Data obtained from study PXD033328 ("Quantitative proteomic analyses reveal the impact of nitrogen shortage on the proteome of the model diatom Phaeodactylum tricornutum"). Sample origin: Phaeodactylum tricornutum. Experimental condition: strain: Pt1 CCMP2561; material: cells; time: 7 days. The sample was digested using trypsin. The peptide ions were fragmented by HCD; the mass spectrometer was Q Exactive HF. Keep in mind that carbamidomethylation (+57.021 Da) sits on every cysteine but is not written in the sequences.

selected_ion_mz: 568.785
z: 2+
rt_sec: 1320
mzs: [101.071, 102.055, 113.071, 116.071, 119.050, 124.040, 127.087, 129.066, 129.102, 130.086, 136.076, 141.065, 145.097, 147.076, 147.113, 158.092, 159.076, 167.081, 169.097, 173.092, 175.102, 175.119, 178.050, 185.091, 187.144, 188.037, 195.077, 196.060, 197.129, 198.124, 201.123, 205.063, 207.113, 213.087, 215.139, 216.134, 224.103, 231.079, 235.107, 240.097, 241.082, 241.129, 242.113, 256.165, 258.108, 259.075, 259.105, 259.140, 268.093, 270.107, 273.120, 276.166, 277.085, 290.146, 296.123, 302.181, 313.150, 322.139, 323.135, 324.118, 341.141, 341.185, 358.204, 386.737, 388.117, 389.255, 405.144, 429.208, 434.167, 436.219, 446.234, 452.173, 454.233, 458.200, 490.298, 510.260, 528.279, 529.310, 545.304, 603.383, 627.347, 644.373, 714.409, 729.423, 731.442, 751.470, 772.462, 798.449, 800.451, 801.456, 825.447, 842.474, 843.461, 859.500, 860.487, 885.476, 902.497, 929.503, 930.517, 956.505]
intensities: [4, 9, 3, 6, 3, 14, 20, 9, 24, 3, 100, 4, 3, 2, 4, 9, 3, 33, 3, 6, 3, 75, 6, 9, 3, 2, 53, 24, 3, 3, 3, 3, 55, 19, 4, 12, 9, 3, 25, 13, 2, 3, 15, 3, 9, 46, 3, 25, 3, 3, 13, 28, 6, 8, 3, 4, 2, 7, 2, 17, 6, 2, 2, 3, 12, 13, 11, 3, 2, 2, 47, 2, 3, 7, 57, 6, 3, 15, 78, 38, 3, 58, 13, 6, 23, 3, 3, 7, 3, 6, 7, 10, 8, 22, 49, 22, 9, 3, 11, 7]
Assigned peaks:
101.071: immonium Q
102.055: a1
158.092: y1-NH3
175.119: y1
213.087: b2-CH4SO
259.075: b2-H2O
259.140: y2-NH3
276.166: y2
277.085: b2
388.117: b3-H2O
389.255: y3
405.144: M[+15.9949]EQ internal
490.298: y4
603.383: y5
714.409: y6-NH3
731.442: y6
842.474: y7-H2O
843.461: y7-NH3
860.487: y7
Ranked matches:
1. EM[+15.9949]EQITITR	0.99
Intensity explained: 33%
Protein match: Haloacid dehalogenase-like hydrolase (PHATRDRAFT_47922, B7G5D1)